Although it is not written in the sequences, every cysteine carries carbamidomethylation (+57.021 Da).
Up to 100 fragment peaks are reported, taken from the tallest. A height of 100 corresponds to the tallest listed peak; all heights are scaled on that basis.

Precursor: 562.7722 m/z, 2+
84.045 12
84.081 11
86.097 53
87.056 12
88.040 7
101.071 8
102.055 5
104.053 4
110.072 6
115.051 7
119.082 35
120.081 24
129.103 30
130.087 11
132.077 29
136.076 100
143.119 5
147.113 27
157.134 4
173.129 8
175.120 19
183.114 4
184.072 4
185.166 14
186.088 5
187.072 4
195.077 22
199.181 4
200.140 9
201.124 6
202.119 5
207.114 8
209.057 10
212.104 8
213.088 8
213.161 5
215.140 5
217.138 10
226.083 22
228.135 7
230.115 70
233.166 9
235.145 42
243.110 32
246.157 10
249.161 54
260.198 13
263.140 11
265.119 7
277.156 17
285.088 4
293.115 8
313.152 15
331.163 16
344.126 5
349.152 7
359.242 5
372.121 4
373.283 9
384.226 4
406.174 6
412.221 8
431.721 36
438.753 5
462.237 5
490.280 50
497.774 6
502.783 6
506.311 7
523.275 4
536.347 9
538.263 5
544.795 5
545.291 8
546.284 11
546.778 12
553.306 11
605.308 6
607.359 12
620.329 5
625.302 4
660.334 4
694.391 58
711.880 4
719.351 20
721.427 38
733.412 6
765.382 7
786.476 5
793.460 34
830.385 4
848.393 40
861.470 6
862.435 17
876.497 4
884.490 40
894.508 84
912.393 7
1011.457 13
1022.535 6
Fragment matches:
| m/z | ion |
|---|---|
| 175.120 | y1 |
| 246.157 | y2 |
| 490.280 | y4 |
| 605.308 | y5 |
| 719.351 | y6 |
| 848.393 | y7 |
| 1011.457 | y8 |
| 277.156 | b2 |
| 830.385 | y7-H2O |
| 249.161 | a2 |
| 84.045 | imm E-H2O |
| 86.097 | imm L/I |
| 87.056 | imm N |
| 88.040 | imm D |
| 102.055 | imm E |
| 120.081 | imm F |
| 136.076 | imm Y |
Sequence: IYENDPFAR
Confidence: very high
Not ruled out: nothing close
Modifications: none
Theoretical neutral mass: 1123.5298 Da
Precursor error: +0.0 ppm
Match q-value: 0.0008
Neutral mass: 1123.530 Da
Likely also present: TQTVSTFLAR, 2+, precursor 562.31. Ions: b2 230.115, b3 331.163, y3 359.242, y4 506.311, y5 607.359, y6 694.391, b7 765.382, y7 793.460, y8 894.508

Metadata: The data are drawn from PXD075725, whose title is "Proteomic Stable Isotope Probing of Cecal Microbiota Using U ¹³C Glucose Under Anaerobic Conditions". Conditions of this sample: organism: mouse cecal microbiota; treatment: 100% U-13C glucose labelling; medium: deoxygenated M9 medium with 0.3 g/L sodium thioglycolate; setting: anaerobic incubation. Proteolysis: trypsin. Tandem mass spectra were obtained on Orbitrap Fusion Lumos by means of HCD fragmentation.